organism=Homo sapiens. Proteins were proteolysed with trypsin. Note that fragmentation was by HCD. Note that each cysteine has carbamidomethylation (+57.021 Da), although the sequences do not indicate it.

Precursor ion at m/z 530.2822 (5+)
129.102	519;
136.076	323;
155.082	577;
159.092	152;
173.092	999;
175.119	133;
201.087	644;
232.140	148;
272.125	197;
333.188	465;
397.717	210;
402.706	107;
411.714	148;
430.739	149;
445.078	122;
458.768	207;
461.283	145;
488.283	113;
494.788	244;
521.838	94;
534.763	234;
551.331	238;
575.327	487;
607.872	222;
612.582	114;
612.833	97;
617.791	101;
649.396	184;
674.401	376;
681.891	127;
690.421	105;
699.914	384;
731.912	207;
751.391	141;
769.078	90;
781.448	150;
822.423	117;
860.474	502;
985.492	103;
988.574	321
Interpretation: AEAAGHRDTLYTM[Oxidation]LIKWVNKTGR - very high, 99%
Modified residues: oxidation on M13 | Calculated mass: 2646.3700 Da | Share of listed intensity explained: 65% | Cleavages seen: 14 of 22 | Source protein: Tumor necrosis factor receptor superfamily member 10B (TNFRSF10B, O14763)
Interpreted peaks:
- 175.119: y1
- 232.140: y2
- 333.188: y3
- 461.283: y4
- 575.327: y5
- 674.401: y6
- 860.474: y7
- 430.739: y7++
- 988.574: y8
- 494.788: y8++
- 551.331: y9++
- 607.872: y10++
- 731.912: y12++
- 488.283: y12+++
- 769.078: y19+++
- 201.087: b2
- 272.125: b3
- 699.914: y12-CH4SO++
- 173.092: a2
- 136.076: immonium Y
- 159.092: immonium W